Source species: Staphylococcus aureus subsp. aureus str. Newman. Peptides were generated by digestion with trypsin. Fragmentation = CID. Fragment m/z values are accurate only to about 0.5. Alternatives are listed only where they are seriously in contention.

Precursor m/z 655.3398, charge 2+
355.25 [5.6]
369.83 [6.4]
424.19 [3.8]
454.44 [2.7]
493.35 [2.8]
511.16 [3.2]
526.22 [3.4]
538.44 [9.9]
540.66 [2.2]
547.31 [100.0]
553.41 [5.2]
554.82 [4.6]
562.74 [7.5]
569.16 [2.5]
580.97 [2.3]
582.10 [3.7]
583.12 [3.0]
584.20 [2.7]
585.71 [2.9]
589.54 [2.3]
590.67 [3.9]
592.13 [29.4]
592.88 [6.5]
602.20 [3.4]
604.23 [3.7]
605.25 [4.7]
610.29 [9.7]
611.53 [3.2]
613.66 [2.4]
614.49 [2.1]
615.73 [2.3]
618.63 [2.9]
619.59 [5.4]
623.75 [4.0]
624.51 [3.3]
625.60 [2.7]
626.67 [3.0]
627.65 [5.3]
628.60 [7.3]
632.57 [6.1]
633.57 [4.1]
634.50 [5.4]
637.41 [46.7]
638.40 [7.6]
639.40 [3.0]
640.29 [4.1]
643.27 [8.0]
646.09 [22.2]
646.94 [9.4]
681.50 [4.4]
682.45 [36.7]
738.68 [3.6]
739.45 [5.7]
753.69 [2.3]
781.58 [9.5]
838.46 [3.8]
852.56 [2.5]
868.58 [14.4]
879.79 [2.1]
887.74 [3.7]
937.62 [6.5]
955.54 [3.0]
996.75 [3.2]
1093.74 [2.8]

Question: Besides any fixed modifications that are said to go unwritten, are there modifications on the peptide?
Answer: Yes, list a heavy SILAC label on K12.

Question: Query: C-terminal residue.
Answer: The residue is lysine (K).

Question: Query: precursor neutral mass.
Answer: Applying (m/z − 1.00728) × 2 yields 1308.665 Da.

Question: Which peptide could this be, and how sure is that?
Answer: ESPQSVEVVAEK[Label:13C(6)15N(2)] [almost certain]

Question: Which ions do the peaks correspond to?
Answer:
355.25: y3
454.44: y4
553.41: y5
682.45: y6
781.58: y7
868.58: y8
1093.74: y10
547.31: y10(2+)
955.54: b9
538.44: y10-H2O(2+)
424.19: b4-H2O
610.29: b6-H2O
739.45: b7-H2O
838.46: b8-H2O
937.62: b9-H2O
646.09: parent-H2O(2+)

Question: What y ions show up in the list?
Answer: y3, y4, y5, y6, y7, y8 and y10.

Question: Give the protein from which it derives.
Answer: Alanine racemase (alr, A6QIR5), residues 337 to 348.

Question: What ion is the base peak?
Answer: The annotation at m/z 547.31 is y10(2+), which stands for the last 10 residues (PQSVEVVAEK), charge 2+.

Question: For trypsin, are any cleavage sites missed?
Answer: No site was missed.